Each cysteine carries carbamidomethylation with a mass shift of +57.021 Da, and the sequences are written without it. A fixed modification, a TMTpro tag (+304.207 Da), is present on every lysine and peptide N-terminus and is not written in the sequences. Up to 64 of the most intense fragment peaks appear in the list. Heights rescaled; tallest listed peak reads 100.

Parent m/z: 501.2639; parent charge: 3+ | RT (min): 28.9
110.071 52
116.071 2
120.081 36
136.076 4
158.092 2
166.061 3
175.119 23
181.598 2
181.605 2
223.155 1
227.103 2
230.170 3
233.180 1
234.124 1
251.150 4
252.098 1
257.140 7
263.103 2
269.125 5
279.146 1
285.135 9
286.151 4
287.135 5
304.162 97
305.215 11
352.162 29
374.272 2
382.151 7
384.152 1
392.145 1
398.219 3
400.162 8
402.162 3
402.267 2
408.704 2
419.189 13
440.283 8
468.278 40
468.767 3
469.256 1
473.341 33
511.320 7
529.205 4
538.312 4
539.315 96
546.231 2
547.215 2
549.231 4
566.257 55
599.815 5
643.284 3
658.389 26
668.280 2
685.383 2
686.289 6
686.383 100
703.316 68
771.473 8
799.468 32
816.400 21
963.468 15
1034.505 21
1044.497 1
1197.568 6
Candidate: YAFIHFDER
Est. probability: 99%
PTMs: only the fixed ones; Molecular formula: C65[13C]7H101N15[15N]2O18; Theoretical neutral mass: 1500.7686 Da; Cleavages seen: 8 of 8; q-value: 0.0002; Protein's organism: Mus musculus; Measured neutral mass: 1500.770 Da
Fragment annotation:
mz,ion
110.071,imm. H
120.081,imm. F
136.076,imm. Y
158.092,y1-NH3
175.119,y1
223.155,internal IH-CO
251.150,internal IH
257.140,internal HF-CO
263.103,internal FD
285.135,internal HF
286.151,y2-H2O
287.135,y2-NH3
304.162,y2
305.215,tag ion
352.162,y5(2+)
392.145,internal FDE
398.219,internal FIH
400.162,internal HFD
402.162,y3-NH3
408.704,y6(2+)
419.189,y3
440.283,a1
468.278,b1
468.767,b5(2+)
469.256,internal AFIH
511.320,a2
529.205,internal HFDE
539.315,b2
549.231,y4-NH3
566.257,y4
599.815,b7(2+)
658.389,a3
686.289,y5-NH3
686.383,b3
703.316,y5
771.473,a4
799.468,b4
816.400,y6
963.468,y7
1034.505,y8

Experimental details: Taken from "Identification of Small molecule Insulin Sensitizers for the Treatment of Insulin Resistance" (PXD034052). The sample is from Mus musculus. Sample details: multiplex: pooled TMTpro-16plex channels of mixed experimental conditions. Protease used: trypsin. Run on Orbitrap Eclipse, fragmented with HCD.